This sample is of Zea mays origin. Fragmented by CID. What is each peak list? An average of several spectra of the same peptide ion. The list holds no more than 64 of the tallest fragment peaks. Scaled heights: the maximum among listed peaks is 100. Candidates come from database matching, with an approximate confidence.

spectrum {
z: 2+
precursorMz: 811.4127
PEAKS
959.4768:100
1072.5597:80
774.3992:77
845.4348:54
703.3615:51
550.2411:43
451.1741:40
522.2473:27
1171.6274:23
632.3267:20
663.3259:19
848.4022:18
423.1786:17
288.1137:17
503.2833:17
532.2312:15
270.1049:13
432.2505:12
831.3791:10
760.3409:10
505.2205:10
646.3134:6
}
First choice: GTEYVINAAAEAGTVR
Conf.: confident, 99%
PTMs: none
Formula: C69H112N20O25
Order not fixed by the main ion series: G1-E3, G13-R16
Fragment annotation: y4 = 432.2505; y5 = 503.2833; y6 = 632.3267; y7 = 703.3615; y8 = 774.3992; y9 = 845.4348; y10 = 959.4768; y11 = 1072.5597; y12 = 1171.6274; b3 = 288.1137; b4 = 451.1741; b5 = 550.2411; b6 = 663.3259; b8 = 848.4022; b3-H2O = 270.1049; b5-H2O = 532.2312; b7-NH3 = 760.3409; b8-NH3 = 831.3791; a4 = 423.1786; a5 = 522.2473